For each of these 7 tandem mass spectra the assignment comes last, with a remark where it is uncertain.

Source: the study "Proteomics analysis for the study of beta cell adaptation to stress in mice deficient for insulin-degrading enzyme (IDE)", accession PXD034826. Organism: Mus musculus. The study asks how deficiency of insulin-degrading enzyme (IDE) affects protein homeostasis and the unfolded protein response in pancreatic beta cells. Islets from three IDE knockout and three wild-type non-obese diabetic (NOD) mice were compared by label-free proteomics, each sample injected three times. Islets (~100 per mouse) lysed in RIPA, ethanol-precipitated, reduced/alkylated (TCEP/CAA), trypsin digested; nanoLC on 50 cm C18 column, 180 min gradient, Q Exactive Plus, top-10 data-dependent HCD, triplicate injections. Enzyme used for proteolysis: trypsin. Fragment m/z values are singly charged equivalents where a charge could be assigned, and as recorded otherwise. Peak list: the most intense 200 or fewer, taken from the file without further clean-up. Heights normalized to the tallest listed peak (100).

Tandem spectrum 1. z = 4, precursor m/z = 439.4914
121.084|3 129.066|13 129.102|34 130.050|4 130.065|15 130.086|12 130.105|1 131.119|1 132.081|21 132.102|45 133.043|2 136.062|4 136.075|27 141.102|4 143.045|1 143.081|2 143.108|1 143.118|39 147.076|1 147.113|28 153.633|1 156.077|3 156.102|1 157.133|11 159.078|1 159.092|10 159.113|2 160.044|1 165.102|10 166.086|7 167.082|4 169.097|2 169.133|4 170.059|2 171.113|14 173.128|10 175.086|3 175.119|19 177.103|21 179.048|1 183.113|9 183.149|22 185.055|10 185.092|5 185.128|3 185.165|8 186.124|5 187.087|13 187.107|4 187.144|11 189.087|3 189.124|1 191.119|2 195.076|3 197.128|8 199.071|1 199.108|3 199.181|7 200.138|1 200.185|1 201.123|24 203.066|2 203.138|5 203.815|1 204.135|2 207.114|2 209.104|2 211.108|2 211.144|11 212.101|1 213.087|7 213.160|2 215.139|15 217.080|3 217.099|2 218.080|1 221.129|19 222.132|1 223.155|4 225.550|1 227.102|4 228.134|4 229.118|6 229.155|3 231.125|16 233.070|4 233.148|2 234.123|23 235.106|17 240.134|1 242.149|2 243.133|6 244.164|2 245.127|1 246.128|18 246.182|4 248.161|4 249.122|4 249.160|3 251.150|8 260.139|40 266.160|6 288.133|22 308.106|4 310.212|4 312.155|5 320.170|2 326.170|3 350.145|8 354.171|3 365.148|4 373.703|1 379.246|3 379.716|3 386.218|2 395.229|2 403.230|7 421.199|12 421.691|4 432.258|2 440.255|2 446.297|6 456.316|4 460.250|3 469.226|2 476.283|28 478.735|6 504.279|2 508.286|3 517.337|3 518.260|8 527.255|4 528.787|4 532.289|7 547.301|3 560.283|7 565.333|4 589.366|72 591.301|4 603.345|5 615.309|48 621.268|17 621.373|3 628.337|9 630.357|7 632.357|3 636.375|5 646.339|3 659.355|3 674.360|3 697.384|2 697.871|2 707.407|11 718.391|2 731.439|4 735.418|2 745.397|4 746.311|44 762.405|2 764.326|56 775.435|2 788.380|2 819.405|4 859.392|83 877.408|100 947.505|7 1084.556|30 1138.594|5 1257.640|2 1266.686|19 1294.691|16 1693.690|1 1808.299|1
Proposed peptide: KHLEINPDHPIVETL
Conf.: leaning, 80%
Peak labels:
ion	m/z
y1	132.102
y2	233.148
y13^2+	745.397
b2	266.160
b3	379.246
b4	508.286
b5	621.373
b6	735.418
b8	947.505
b9	1084.556
b10^2+	591.301
b11	1294.691
b12^2+	697.384
y2-18	215.139
b6-17	718.391

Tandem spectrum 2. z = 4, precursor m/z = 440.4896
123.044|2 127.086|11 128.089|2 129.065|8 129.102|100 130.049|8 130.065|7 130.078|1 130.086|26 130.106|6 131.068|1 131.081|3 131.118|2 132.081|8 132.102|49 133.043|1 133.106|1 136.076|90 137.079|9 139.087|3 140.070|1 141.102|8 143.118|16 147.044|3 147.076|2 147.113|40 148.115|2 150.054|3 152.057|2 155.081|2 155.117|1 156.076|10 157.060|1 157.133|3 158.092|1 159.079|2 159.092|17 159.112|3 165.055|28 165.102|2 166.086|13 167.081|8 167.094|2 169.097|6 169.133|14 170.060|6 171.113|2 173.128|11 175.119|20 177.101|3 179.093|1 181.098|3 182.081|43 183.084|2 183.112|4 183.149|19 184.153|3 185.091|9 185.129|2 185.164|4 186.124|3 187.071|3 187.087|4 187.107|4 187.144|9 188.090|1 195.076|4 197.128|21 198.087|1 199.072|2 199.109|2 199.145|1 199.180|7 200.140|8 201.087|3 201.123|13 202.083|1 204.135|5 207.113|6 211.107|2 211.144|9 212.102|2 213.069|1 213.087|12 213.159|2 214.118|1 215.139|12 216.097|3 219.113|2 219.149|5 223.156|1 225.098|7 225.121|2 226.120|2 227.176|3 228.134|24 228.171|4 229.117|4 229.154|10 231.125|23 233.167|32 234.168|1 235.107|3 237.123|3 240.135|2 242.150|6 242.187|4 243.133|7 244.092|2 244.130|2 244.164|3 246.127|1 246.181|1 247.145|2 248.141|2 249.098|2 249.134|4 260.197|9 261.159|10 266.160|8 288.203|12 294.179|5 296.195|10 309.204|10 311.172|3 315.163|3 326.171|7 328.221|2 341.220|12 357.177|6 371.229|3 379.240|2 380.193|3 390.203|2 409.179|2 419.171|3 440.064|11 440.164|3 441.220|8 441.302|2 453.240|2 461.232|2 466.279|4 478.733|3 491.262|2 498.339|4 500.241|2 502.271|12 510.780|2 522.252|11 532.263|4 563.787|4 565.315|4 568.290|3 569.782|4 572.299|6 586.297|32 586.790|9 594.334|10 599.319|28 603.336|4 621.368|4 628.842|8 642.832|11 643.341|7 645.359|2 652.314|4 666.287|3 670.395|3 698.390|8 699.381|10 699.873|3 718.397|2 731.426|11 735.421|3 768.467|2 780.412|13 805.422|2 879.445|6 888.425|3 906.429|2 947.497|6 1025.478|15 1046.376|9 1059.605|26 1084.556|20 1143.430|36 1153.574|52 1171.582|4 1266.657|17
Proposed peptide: KHLEINPDHSIIETL
Conf.: confident, 99%
Peak labels:
ion	m/z
y1	132.102
y10^2+	569.782
b2	266.160
b3	379.240
b3^3+	127.086
b5	621.368
b6	735.421
b8	947.497
b9	1084.556
b10	1171.582
b10^2+	586.297
b11^2+	642.832
b12^2+	699.381
y2-18	215.139
b2-17	249.134
b4-17	491.262
b6-17	718.397
b10-18	1153.574
b11-18	1266.657
b14-18^2+	805.422
y1 M+1	133.106

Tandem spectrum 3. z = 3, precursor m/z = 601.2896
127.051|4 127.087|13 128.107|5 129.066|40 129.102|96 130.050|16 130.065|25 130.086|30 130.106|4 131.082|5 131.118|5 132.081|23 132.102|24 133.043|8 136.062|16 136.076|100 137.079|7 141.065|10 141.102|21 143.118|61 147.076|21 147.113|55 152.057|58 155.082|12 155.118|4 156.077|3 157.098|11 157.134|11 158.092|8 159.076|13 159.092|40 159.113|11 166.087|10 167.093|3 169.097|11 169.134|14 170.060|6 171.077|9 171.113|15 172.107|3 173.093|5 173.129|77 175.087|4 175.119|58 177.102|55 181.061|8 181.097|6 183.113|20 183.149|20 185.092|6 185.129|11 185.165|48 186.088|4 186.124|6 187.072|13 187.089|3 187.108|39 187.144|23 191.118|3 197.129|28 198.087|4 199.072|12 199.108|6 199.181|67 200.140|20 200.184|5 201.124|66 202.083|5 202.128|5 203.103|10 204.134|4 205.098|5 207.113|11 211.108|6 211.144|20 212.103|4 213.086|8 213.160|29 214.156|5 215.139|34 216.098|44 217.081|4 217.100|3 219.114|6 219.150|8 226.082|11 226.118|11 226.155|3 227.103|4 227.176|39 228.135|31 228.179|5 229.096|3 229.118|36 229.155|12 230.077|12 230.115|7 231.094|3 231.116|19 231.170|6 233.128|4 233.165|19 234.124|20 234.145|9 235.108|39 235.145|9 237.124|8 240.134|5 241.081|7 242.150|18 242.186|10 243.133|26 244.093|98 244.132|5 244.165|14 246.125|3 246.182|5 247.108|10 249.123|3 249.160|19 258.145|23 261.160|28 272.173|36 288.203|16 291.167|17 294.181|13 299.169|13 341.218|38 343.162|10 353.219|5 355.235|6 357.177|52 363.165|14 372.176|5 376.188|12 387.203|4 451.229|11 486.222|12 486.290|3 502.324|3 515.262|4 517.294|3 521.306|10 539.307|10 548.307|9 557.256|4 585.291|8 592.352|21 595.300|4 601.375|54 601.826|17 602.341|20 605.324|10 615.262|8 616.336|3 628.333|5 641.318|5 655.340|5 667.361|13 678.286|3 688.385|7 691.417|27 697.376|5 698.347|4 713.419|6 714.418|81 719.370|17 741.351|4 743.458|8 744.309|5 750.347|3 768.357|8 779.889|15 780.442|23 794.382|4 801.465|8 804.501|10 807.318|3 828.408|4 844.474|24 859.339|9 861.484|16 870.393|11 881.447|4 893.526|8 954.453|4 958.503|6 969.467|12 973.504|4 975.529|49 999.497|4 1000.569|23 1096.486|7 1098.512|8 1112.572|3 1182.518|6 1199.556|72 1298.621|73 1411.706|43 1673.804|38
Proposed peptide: GADFLVTEVENGGSLGSK and a sodium ion in place of a proton (+21.982 Da), position not fixed by the fragments
Conf.: fairly confident, 90%
Peak labels:
ion	m/z
y1	147.113
y2	234.145
y3	291.167
y6	548.307
y7	605.324
y8	719.370
y9	870.393
y10	969.467
y11	1098.512
y12	1199.556
y13	1298.621
y14	1411.706
y15^2+	779.889
y16	1673.804
b2	129.066
b3	244.093
y1-18	129.102
y1-17	130.086
y12-17	1182.518
b3-18	226.082
a3	216.098
int(GGS)	202.083
int(GSL-18)	240.134
int(GSL)	258.145
int(DFL)	376.188
a3 M+1	217.100

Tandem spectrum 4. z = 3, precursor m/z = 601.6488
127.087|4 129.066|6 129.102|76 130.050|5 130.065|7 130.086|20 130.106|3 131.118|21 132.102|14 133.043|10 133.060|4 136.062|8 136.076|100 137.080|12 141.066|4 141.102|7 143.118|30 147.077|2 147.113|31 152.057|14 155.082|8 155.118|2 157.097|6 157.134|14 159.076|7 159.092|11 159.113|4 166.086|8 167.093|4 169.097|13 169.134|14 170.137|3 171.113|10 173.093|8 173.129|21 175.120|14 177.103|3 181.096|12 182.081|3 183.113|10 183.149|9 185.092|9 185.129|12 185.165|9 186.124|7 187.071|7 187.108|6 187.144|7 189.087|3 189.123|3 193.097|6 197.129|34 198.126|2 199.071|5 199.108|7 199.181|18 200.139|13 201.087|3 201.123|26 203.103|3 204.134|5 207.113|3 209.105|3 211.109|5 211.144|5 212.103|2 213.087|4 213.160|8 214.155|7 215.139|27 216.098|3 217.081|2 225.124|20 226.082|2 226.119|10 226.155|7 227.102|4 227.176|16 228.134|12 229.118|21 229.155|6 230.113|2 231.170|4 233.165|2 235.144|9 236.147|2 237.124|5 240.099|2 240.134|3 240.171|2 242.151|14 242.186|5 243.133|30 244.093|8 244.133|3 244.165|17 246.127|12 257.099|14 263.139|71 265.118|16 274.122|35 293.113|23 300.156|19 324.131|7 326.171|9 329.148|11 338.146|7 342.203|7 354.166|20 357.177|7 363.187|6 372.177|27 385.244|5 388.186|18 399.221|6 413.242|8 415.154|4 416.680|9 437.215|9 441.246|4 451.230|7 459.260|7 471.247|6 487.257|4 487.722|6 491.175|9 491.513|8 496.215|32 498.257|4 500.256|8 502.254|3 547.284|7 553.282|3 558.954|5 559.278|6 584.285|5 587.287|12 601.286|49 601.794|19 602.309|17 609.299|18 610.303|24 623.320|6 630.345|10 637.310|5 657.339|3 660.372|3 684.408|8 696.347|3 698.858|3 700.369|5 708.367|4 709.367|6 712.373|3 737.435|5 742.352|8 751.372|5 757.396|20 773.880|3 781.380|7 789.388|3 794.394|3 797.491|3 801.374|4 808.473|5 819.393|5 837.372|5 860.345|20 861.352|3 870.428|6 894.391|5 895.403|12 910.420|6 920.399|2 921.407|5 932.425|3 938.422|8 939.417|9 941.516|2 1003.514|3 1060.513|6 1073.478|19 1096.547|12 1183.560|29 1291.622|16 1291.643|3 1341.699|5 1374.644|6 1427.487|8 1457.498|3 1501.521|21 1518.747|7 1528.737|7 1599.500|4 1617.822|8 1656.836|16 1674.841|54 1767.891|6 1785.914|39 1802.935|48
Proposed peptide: none found

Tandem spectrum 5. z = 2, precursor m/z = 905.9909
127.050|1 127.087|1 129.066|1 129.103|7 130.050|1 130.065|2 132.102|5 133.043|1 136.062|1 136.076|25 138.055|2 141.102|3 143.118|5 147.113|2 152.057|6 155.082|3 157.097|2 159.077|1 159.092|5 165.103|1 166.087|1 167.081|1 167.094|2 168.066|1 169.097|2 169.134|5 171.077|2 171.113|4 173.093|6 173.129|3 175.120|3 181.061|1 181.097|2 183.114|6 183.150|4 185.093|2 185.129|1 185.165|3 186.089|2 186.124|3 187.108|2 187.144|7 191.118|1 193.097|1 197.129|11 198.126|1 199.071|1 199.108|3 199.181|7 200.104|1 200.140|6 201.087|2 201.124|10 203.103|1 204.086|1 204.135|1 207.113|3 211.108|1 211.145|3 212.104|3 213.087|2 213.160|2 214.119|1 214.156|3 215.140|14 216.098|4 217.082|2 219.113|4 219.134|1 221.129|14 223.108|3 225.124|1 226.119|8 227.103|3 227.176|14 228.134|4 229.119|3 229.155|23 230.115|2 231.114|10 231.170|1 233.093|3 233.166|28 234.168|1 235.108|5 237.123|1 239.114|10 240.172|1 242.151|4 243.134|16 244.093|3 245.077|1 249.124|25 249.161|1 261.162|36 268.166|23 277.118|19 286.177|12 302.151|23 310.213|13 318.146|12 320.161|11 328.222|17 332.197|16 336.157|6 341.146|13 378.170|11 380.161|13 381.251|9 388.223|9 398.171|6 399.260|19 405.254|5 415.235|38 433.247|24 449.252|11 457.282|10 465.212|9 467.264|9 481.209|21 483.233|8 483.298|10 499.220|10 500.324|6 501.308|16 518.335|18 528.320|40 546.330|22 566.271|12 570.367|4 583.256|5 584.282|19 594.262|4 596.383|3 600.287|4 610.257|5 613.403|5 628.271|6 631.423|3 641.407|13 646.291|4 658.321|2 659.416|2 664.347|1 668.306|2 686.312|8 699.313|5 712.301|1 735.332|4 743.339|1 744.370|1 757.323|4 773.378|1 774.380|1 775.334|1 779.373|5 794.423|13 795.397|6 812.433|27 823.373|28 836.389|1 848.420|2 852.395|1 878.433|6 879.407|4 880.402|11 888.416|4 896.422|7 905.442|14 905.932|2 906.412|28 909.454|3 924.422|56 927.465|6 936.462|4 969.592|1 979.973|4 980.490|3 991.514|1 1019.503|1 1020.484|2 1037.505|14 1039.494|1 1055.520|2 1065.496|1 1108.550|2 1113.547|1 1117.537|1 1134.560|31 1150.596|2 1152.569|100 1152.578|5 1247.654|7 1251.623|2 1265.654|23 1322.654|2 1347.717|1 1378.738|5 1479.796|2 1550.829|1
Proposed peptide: LFATLLPQDPTFHTPL
Conf.: confident, 99%
Peak labels:
ion	m/z
y1	132.102
y2	229.155
y4	467.264
y7	812.433
y8	927.465
y9	1055.520
y10	1152.569
y11	1265.654
y12	1378.738
y13	1479.796
y14	1550.829
b2	261.162
b3	332.197
b4	433.247
b5	546.330
b6	659.416
y2-18	211.145
y4-18	449.252
y7-18	794.423
y8-18	909.454
y9-18	1037.505
y10-18	1134.560
y11-18	1247.654
b4-18	415.235
b5-18	528.320
b6-18	641.407
a2	233.166
a4	405.254
a5	518.335
a6	631.423
int(ATL-18)	268.166
int(ATL)	286.177
int(FAT-18)	302.151
int(TLL-18)	310.213
int(FAT)	320.161
int(TLL)	328.222
int(PQD)	341.146
int(ATLL)	399.260
int(PTFH)	483.233
int(PTFHT)	584.282
int(PQDPTF)	686.312
a2 M+1	234.168

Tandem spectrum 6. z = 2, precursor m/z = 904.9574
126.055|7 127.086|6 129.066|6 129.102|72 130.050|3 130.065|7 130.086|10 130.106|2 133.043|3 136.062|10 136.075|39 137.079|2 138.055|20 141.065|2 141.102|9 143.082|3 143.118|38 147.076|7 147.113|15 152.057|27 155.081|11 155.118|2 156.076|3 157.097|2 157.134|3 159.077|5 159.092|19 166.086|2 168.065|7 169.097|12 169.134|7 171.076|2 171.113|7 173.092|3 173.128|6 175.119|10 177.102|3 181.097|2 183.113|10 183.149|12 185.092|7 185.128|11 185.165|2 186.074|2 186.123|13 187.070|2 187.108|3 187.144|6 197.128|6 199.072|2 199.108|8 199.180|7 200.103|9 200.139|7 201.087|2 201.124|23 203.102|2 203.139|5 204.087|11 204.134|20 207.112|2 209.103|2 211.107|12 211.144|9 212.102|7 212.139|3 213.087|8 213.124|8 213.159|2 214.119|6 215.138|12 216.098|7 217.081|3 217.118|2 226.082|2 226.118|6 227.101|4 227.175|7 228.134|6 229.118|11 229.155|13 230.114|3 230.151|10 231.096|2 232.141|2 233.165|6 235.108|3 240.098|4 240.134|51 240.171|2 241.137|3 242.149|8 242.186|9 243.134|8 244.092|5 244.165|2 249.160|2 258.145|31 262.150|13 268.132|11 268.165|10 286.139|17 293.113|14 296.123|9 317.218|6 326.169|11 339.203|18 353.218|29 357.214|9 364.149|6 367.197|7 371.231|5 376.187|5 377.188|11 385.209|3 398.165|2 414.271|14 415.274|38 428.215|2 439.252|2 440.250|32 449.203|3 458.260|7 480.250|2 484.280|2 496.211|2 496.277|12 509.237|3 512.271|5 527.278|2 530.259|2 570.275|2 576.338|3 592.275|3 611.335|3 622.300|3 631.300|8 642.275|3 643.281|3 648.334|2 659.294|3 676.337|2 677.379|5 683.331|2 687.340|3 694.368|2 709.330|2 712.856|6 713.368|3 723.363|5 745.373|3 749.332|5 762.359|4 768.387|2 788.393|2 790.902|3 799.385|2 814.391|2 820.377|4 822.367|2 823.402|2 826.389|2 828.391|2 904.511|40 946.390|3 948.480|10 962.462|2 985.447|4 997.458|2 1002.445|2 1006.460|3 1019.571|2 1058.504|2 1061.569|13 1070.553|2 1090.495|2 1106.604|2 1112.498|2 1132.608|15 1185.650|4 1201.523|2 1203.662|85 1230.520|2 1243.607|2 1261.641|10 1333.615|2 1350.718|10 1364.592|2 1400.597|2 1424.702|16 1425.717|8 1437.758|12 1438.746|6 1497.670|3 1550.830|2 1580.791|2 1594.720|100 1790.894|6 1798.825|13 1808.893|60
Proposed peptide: EVGVYEALK[+57.0215]DDSWLK
Conf.: doubtful, 25%
Other contenders: EVGVYEALKD[+57.0215]DSWLK - doubtful, 25%; EVGVYEALKDD[+57.0215]SWLK - doubtful, 20%
The doubt is over which residue is modified.
Peak labels under the best match:
ion	m/z
y1	147.113
y5	648.334
y7	948.480
y8	1061.569
y9	1132.608
y10	1261.641
y11	1424.702
y11^2+	712.856
y13	1580.791
y13^2+	790.902
b2	229.118
b3	286.139
b4	385.209
y1-18	129.102
y1-17	130.086
y2-18	242.186
b2-18	211.107
b3-18	268.132
b4-18	367.197
b5-18	530.259
a2	201.124
a3	258.145
a4	357.214
prec	1808.893
Imm-Y	136.075
Imm-W	159.092
Imm-Y M+1	137.079
y11 M+1	1425.717

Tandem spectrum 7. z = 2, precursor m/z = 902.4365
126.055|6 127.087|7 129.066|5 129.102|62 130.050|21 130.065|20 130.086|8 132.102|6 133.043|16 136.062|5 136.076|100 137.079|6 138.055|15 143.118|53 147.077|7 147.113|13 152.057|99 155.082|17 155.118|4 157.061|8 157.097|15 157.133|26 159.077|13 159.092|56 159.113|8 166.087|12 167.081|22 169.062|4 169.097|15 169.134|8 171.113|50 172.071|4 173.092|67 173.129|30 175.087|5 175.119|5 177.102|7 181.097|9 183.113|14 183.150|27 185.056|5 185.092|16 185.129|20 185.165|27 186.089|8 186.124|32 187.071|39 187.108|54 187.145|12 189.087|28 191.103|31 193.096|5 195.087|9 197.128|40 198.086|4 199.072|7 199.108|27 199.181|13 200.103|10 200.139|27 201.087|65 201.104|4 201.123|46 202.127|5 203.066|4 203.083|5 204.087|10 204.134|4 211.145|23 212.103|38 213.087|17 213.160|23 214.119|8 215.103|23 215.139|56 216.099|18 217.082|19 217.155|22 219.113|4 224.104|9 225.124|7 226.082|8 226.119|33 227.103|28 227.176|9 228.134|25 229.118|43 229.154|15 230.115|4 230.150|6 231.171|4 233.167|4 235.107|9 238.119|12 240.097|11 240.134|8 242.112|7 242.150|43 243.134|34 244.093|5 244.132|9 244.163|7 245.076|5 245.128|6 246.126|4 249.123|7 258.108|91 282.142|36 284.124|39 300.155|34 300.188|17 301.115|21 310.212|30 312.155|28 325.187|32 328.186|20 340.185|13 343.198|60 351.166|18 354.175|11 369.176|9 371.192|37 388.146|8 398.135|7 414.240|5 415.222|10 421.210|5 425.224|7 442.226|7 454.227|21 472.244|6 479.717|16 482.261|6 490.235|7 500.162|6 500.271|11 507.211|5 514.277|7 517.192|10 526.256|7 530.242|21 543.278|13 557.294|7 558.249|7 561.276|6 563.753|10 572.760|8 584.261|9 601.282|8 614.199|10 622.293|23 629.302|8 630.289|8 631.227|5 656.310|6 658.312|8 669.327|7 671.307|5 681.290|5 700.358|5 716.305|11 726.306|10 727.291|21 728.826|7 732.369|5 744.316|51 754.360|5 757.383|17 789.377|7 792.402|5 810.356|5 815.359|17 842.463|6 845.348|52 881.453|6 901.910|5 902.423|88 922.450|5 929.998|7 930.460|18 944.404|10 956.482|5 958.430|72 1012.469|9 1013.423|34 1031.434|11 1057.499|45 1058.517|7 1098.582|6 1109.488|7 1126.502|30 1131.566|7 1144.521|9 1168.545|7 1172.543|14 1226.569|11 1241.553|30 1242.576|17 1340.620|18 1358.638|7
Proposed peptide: DTNGENIAESLVAEGLAT
Conf.: fairly confident, 90%
Peak labels:
ion	m/z
y2	191.103
b2	217.082
b4	388.146
b5	517.192
b6	631.227
b7	744.316
b8	815.359
b9	944.404
b10	1031.434
b11	1144.521
y2-18	173.092
y4-18	343.198
y5-18	472.244
y6-18	543.278
y9-18	842.463
b2-18	199.072
b5-17	500.162
b6-17	614.199
b7-18	726.306
b7-17	727.291
b10-18	1013.423
b11-18	1126.502
b12-17	1226.569
a2	189.087